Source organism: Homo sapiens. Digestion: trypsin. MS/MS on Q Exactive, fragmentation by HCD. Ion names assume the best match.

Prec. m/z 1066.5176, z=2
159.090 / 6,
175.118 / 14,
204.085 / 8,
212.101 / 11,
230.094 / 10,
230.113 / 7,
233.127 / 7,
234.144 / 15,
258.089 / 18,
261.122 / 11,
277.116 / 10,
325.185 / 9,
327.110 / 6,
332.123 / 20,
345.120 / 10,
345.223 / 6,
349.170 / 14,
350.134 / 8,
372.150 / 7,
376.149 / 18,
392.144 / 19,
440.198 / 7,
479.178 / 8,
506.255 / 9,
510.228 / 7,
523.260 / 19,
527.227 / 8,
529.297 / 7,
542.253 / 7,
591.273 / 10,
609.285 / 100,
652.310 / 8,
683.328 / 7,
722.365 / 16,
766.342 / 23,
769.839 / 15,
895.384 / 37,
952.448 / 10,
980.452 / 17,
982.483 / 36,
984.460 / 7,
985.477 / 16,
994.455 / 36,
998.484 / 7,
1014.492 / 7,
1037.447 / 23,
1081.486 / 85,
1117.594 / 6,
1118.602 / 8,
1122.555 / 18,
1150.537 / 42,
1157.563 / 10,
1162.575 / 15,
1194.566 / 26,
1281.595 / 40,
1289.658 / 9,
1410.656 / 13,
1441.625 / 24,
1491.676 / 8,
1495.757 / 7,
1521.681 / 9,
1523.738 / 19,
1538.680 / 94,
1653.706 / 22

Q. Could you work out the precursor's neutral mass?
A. A neutral mass of 2131.021 Da follows from (m/z − 1.00728) × 2.

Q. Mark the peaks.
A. 234.144 y2, 349.170 y3, 609.285 y5, 722.365 y6, 982.483 y8, 1289.658 y11, 542.253 b5, 1037.447 b10, 1150.537 b11, 1410.656 b13, 1523.738 b14, 591.273 y5-18, 510.228 b10-18^2+, 984.460 b18-18^2+, 1122.555 a11, 372.150 internal NQE, 376.149 internal PYD

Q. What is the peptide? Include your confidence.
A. AVNQEVSDHGLPYLPYDSK, 0.99

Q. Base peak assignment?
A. What appears at m/z 609.285 is y5, namely the last 5 residues (PYDSK), charge 1+.

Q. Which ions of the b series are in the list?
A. b5, b10, b11, b13 and b14.